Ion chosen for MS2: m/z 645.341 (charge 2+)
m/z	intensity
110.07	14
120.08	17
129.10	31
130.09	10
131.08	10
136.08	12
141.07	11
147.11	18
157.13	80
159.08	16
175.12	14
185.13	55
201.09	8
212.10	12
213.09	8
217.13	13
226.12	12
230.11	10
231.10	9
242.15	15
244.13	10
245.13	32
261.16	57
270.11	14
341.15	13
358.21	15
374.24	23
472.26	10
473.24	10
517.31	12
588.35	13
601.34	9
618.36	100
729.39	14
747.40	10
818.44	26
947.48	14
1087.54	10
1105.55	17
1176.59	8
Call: LAGTEAEPFINK 0.99
Mods: none; Chemical formula: C58H92N14O19; Monoisotopic mass: 1288.6663 Da; Precursor neutral mass: 1288.667 Da; Residues the ladder does not order: P8-F9
Fragment ions:
110.07	14	?
120.08	17	Imm-F
129.10	31	y1-H2O
130.09	10	y1-NH3
131.08	10	int GT-CO
136.08	12	?
141.07	11	int GT-H2O
147.11	18	y1
157.13	80	a2
159.08	16	int GT
175.12	14	?
185.13	55	b2
201.09	8	int EA
212.10	12	int AGT-H2O
213.09	8	int TE-H2O
217.13	13	int PF-CO
226.12	12	?
230.11	10	int AGT
231.10	9	int TE
242.15	15	b3
244.13	10	y2-NH3
245.13	32	int PF
261.16	57	y2
270.11	14	?
341.15	13	?
358.21	15	int PFI
374.24	23	y3
472.26	10	int PFIN
473.24	10	?
517.31	12	?
588.35	13	?
601.34	9	y5-NH3
618.36	100	y5
729.39	14	y6-H2O
747.40	10	y6
818.44	26	y7
947.48	14	y8
1087.54	10	y10-H2O
1105.55	17	y10
1176.59	8	y11

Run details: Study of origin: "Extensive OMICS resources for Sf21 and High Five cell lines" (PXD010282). The study covers Spodoptera frugiperda and Trichoplusia ni. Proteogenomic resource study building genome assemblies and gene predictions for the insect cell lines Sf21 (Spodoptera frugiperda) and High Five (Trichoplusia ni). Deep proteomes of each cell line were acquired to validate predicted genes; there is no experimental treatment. Recorded for this sample: strain: Sf21; material: cells; extract: tryptic peptides, high pH reversed-phase prefractionated; method: MaxQuant Andromeda peak list, HCD FTMS. Proteolysis was carried out with trypsin. Where isotope peaks gave a fragment's charge, it was converted to its singly charged m/z.